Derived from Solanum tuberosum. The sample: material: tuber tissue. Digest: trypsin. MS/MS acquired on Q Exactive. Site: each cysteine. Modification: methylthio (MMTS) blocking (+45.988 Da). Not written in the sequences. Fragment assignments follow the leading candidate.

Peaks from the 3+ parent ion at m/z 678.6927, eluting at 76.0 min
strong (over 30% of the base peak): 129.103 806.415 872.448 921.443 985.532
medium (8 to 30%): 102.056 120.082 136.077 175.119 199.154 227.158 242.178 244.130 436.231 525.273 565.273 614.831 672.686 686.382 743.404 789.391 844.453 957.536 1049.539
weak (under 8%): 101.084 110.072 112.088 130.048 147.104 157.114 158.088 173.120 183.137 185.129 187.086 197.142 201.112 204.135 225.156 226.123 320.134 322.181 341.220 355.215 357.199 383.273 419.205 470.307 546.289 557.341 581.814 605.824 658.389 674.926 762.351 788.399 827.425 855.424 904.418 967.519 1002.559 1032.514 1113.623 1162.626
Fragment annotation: 175.119 y1; 436.231 y3; 565.273 y4; 806.415 y6; 921.443 y7; 1049.539 y8; 525.273 y8^2; 1162.626 y9; 581.814 y9^2; 383.273 b3; 470.307 b4; 557.341 b5; 686.382 b6; 743.404 b7; 872.448 b8; 985.532 b9; 1113.623 b10; 614.831 b11^2; 419.205 y3-NH3; 788.399 y6-H2O; 789.391 y6-NH3; 904.418 y7-NH3; 1032.514 y8-NH3; 183.137 b3-H2O^2; 855.424 b8-NH3; 967.519 b9-H2O; 605.824 b11-H2O^2; 658.389 a6; 844.453 a8; 957.536 a9; 672.686 parent-H2O^3; 244.130 internal KD; 102.056 immonium E; 112.088 immonium R-NH3; 120.082 immonium F
Peptide: RLLSSEGELKDQLENFR (0.99)
Chemical formula: C87H144N26O30; Calculated monoisotopic mass: 2033.0542 Da; Share of listed intensity explained: 67%; Bond coverage: 12 of 16; Observed mass: 2033.056 Da